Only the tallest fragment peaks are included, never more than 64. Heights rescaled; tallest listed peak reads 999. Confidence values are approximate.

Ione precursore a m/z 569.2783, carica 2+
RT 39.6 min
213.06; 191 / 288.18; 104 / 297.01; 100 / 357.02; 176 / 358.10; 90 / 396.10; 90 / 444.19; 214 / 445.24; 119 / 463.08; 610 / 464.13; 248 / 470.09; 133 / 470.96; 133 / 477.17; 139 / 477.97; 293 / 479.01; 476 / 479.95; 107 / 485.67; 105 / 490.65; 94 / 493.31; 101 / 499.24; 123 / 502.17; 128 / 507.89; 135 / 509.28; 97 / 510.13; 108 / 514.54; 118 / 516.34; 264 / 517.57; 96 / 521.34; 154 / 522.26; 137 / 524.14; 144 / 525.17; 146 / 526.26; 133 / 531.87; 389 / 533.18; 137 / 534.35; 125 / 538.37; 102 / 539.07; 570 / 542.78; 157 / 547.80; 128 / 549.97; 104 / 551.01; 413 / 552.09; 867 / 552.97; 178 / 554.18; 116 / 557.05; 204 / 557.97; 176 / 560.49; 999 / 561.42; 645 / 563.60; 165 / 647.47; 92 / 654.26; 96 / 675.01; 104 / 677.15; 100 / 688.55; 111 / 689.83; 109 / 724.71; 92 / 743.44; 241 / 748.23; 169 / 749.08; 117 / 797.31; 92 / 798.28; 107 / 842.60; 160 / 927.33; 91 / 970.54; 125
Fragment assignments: none made
Peptide call: none found

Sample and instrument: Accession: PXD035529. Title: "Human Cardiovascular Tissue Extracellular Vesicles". Conditions of this sample: organism: Homo sapiens; material: carotid artery tissue extracellular vesicles. The protease used was trypsin. Spectra from Orbitrap Fusion Lumos, fragmentation method CID. Fragment tolerance: 0.5 m/z.